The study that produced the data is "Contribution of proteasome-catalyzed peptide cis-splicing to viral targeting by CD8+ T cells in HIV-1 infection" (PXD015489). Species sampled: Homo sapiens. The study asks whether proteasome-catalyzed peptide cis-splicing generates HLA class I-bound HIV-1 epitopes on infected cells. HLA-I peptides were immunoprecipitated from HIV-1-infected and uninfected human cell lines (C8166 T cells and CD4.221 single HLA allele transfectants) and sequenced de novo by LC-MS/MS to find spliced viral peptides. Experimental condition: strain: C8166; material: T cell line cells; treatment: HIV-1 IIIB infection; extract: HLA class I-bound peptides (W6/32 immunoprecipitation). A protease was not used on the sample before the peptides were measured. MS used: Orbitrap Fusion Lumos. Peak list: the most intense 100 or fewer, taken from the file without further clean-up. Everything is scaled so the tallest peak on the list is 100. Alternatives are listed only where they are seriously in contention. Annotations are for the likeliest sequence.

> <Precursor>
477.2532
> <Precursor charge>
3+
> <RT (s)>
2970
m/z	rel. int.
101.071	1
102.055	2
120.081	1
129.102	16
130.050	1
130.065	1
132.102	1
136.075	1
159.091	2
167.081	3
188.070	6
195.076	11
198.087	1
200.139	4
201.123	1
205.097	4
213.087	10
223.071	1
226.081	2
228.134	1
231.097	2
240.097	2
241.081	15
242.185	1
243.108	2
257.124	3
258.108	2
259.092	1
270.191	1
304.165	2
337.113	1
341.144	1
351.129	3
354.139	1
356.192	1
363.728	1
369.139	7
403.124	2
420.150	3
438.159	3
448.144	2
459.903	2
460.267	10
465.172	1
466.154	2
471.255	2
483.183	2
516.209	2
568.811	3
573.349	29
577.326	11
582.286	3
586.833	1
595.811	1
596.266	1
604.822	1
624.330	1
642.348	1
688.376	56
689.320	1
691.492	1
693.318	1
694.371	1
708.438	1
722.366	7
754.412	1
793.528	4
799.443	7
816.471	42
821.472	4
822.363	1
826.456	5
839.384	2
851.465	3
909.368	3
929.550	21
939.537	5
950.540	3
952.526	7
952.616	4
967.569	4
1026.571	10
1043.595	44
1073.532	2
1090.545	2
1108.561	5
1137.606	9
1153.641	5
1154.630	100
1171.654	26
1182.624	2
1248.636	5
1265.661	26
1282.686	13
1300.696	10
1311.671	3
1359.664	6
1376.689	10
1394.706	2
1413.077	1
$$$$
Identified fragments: 1154.630 (y_9-NH3) | 688.376 (y_5) | 1043.595 (y_8) | 816.471 (y_6) | 573.349 (y_4) | 1171.654 (y_9) | 929.550 (y_7) | 241.081 (b_2-H2O) | 1282.686 (y_10-H2O) | 577.326 (y_9-H2O^2) | 1300.696 (y_10) | 460.267 (y_3) | 1026.571 (y_8-NH3) | 369.139 (b_3-H2O) | 799.443 (y_6-NH3) | 1153.641 (y_9-H2O) | 205.097 (y_1) | 200.139 (int. NL-CO) | 240.097 (int. EQ-H2O) | 258.108 (int. EQ) | 483.183 (b_4-H2O) | 243.108 (int. QN) | 839.384 (b_7-H2O) | 231.097 (a_2) | 159.091 (immonium W) | 304.165 (y_2) | 471.255 (int. NLKD) | 102.055 (a_1) | 101.071 (immonium Q) | 596.266 (b_5-H2O) | 242.185 (int. LK) | 228.134 (int. NL) | 356.192 (int. QNL) | 259.092 (b_2) | 270.191 (int. LR)
Call: EEQNLKDLRVW
Reliability: confident
Lower-ranked matches: none close
PTMs: none
Elemental formula: C63H100N18O20
Matched intensity: 67%
Bonds covered: 10 of 10
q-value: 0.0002
Protein: 6-phosphofructo-2-kinase/fructose-2,6-bisphosphatase 3 (PFKFB3, Q16875)
Location: 287-297
Organism: Homo sapiens
Order taken from the database: none